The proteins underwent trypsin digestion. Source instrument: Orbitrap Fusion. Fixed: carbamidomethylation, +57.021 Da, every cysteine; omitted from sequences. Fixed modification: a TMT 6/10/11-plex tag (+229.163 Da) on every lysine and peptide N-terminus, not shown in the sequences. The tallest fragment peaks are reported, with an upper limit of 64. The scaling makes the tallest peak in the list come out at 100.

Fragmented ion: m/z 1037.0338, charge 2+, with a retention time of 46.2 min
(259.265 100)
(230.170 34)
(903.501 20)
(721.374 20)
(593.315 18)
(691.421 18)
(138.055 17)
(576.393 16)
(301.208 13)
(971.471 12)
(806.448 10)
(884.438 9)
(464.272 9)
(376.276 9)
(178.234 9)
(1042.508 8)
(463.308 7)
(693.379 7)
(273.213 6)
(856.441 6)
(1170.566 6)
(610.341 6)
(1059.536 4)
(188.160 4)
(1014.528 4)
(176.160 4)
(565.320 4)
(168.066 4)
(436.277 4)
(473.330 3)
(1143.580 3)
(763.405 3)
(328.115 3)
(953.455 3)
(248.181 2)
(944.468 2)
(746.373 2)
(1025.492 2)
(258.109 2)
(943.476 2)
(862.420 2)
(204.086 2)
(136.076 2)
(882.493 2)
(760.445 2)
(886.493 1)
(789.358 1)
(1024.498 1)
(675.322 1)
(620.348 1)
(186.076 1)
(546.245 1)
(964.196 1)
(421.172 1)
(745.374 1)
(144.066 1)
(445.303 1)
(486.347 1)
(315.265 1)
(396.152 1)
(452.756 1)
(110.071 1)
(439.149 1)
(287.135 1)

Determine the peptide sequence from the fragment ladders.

The neutral mass calculated from the precursor m/z 1037.0338 and charge 2+ is 2072.053 Da.

y ions in order from the C-terminus, measured from water plus a proton (19.018):
y1 376.276: +357.258 = K(+229.16)
y2 463.308: +87.032 = S
y3 576.393: +113.085 = L/I
y4 691.421: +115.028 = D
y5 806.448: +115.027 = D
y6 903.501: +97.053 = P
Between the last y ion and the whole peptide (MH+): 1169.56 = unidentified residues

b ladder (N-terminus first), start = proton (1.007):
b1 301.208: +300.201 = A with the terminal +229.16
b2 464.272: +163.064 = Y
b3 593.315: +129.043 = E
b4 721.374: +128.059 = Q
b5 884.438: +163.064 = Y
b6 971.471: +87.033 = S
b7 1042.508: +71.037 = A
b8 1170.566: +128.058 = Q

The spectrum is assigned to AYEQYSAQPDDLSK, calculated mass 2072.047 Da. Caveat: nothing in these steps tells L from I.

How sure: very high
Interpreted peaks:
- 136.08: imm Y
- 230.17: intact tag
- 258.11: int. EQ
- 273.21: a1+
- 287.14: int. SAQ
- 301.21: b1+
- 328.12: int. PDD
- 376.28: y1+
- 421.17: int. YEQ
- 436.28: a2+
- 445.30: y2-H2O+
- 463.31: y2+
- 464.27: b2+
- 565.32: a3+
- 576.39: y3+
- 593.32: b3+
- 691.42: y4+
- 693.38: a4+
- 721.37: b4+
- 806.45: y5+
- 856.44: a5+
- 884.44: b5+
- 903.50: y6+
- 943.48: a6+
- 953.46: b6-H2O+
- 971.47: b6+
- 1014.53: y7-NH3+
- 1024.50: b7-H2O+
- 1042.51: b7+
- 1170.57: b8+